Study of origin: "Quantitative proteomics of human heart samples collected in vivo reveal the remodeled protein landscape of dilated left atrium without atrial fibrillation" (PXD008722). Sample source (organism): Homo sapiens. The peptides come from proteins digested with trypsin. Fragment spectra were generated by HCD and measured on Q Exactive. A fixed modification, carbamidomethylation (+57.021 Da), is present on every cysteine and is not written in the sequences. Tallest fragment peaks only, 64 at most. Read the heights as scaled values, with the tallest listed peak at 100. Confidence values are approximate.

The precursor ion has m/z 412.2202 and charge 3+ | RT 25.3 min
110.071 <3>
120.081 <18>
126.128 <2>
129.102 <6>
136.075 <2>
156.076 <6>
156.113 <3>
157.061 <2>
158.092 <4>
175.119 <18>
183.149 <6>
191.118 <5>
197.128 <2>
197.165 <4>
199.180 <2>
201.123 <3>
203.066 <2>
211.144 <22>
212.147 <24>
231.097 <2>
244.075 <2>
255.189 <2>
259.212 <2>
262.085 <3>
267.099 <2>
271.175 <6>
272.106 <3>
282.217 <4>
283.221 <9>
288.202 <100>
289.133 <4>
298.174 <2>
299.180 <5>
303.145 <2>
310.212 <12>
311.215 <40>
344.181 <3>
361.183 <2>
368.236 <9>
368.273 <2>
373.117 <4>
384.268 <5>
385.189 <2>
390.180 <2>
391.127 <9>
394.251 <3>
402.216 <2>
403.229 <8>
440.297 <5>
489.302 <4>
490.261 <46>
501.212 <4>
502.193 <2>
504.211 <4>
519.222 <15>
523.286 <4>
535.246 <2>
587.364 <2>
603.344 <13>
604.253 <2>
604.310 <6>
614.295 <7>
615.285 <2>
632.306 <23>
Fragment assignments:
175.119 y1
288.202 y2
403.229 y3
490.261 y4
603.344 y5
289.133 b2
390.180 b3
519.222 b4
632.306 b5
158.092 y1-NH3
271.175 y2-NH3
272.106 b2-NH3
501.212 b4-H2O
502.193 b4-NH3
614.295 b5-H2O
615.285 b5-NH3
604.310 a5
201.123 internal-IS
203.066 internal-SD
231.097 internal-TE
244.075 internal-CT-H2O
262.085 internal-CT
344.181 internal-TEL
373.117 internal-CTE-H2O
391.127 internal-CTE
504.211 internal-CTEL
Proposed peptides:
1. KCTELISDIR 99%
Modified residues: only the fixed ones | Chemical formula: C51H91N15O18S | Monoisotopic mass: 1233.6387 Da | Precursor error: +0.0 ppm | Protein match: Nebulette (NEBL, O76041) | Observed mass: 1233.639 Da | Residues whose order the peaks leave open: K1-C2